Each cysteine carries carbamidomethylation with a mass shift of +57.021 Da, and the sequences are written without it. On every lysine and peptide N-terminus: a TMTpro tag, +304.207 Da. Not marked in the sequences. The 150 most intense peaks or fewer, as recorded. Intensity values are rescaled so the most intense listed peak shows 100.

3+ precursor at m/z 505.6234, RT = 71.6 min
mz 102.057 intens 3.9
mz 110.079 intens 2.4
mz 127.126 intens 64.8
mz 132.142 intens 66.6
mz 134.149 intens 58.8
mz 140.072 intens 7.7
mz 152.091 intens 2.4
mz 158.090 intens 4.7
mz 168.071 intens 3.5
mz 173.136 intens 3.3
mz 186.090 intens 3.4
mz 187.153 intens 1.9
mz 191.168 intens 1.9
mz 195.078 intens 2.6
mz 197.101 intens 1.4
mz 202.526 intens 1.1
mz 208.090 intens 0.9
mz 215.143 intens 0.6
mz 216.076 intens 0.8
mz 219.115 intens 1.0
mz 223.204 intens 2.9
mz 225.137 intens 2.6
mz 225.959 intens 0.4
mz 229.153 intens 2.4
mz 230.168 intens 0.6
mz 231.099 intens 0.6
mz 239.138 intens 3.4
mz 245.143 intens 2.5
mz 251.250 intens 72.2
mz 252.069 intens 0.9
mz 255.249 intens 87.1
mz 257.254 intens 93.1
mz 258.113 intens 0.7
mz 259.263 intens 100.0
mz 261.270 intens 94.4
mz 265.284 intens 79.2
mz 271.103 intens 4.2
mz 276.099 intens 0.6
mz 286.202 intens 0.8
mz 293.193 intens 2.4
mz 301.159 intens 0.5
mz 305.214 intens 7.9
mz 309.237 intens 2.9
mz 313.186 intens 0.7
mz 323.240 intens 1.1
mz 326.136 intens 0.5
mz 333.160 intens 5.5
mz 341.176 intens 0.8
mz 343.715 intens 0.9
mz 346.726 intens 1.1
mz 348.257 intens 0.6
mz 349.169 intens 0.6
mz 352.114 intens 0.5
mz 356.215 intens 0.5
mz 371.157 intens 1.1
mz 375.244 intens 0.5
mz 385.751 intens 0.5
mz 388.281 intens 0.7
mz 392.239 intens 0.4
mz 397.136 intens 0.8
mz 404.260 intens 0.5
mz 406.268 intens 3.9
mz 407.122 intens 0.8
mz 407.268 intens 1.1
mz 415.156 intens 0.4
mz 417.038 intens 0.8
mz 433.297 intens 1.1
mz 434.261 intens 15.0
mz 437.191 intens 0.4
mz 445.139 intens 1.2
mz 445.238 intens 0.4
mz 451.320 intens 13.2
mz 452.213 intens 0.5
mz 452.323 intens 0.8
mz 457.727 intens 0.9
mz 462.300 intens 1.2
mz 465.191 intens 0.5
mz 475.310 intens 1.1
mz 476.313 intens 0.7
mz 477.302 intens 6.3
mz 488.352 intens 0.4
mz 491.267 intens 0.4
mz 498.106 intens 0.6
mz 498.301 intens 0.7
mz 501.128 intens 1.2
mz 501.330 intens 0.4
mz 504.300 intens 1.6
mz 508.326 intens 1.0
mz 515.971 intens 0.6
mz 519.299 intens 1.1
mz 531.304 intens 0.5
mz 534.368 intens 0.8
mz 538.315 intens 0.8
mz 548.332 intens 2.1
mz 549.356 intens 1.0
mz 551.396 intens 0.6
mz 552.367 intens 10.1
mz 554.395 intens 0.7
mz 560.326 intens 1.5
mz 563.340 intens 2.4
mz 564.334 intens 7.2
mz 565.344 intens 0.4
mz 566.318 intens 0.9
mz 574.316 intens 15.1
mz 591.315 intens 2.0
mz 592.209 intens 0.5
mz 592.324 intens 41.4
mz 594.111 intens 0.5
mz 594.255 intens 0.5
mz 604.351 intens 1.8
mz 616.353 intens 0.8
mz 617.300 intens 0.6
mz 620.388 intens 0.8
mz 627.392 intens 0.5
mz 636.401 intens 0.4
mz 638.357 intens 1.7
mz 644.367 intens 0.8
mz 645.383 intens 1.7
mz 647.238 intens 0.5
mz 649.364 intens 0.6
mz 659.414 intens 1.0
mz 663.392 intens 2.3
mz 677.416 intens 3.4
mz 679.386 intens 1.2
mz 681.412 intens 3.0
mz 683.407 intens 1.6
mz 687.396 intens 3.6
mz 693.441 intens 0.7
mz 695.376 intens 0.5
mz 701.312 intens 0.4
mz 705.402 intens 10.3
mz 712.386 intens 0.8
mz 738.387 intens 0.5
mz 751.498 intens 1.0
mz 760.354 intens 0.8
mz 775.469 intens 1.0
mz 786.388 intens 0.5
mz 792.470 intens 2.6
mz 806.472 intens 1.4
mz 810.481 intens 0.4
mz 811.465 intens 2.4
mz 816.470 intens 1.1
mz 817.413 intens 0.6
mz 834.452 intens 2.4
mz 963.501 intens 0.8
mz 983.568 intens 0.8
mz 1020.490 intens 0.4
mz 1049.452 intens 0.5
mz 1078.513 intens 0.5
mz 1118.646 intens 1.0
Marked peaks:
mz,ion
451.320,y1 +K
552.367,y2 +T
681.412,y3 +E
434.261,b1 +E
592.324,b3 +AS
705.402,b4 +L
834.452,b5 +E
963.501,b6 +E
663.392,y3-H2O
574.316,b3-H2O
687.396,b4-H2O
406.268,a1
477.302,a2
564.334,a3
677.416,a4
305.214,whole tag
127.126,tag reporter
132.142,tag reporter
134.149,tag reporter
407.268,a1 iso1
452.323,y1 iso1
Candidates:
* EASLEETK (prob. 99%)
Modified residues: only the fixed ones | Chemical formula: C53[13C]14H113N11[15N]4O23 | Theoretical neutral mass: 1513.8485 Da | Precursor error: -0.1 ppm | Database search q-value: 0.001 | Precursor neutral mass: 1513.848 Da | Residues whose order the peaks leave open: A2-S3

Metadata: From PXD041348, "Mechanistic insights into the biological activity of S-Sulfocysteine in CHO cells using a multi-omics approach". The sample derives from Cricetulus griseus. Conditions of this sample: run type: fraction series; strain: CHO-K1 GS; material: cells; extract: tryptic peptides, high pH reversed-phase fraction; fraction: fraction 1. The digesting enzyme was trypsin. Spectra were acquired on timsTOF Pro.